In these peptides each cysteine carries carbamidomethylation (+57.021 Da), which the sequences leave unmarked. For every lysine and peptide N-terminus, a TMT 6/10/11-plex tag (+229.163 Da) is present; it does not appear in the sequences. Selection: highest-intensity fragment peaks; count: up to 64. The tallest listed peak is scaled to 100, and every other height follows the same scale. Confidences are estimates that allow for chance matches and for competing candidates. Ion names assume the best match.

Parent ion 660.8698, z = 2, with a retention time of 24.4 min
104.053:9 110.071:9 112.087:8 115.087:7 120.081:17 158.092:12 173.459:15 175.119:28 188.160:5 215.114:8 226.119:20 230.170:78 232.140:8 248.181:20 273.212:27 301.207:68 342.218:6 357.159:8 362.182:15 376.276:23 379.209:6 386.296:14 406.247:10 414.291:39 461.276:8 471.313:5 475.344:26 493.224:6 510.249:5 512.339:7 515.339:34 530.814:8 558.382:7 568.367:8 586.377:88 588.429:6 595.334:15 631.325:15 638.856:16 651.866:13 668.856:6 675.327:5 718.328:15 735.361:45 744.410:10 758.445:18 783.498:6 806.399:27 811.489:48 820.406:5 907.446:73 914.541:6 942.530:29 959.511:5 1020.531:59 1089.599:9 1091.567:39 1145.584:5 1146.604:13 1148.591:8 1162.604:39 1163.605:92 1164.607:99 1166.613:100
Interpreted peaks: 175.119 -> y1 | 232.140 -> y2 | 379.209 -> y3 | 510.249 -> y4 | 735.361 -> y6 | 806.399 -> y7 | 907.446 -> y8 | 1020.531 -> y9 | 301.207 -> b1 | 414.291 -> b2 | 515.339 -> b3 | 586.377 -> b4 | 811.489 -> b6 | 942.530 -> b7 | 1089.599 -> b8 | 158.092 -> y1-NH3 | 215.114 -> y2-NH3 | 362.182 -> y3-NH3 | 493.224 -> y4-NH3 | 718.328 -> y6-NH3 | 568.367 -> b4-H2O | 273.212 -> a1 | 386.296 -> a2 | 558.382 -> a4 | 783.498 -> a6 | 651.866 -> precursor-H2O(2+) | 226.119 -> PQ internal | 357.159 -> PQM internal | 104.053 -> imm. M | 112.087 -> imm. R-NH3 | 120.081 -> imm. F | 230.170 -> tag ion
Putative peptide: AITAPQMFGR, 0.99
Calculated mass: 1319.7223 Da | Precursor error: +2.1 ppm | Explained intensity: 56% | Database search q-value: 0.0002

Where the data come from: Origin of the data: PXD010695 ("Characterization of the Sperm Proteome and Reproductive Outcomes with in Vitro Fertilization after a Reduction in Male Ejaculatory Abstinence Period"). Material from Homo sapiens was analysed. Conditions of this sample: material: sperm from semen; clinical group: normal. Digestion enzyme: trypsin. Instrument used: Orbitrap Fusion. Fragmentation used: HCD.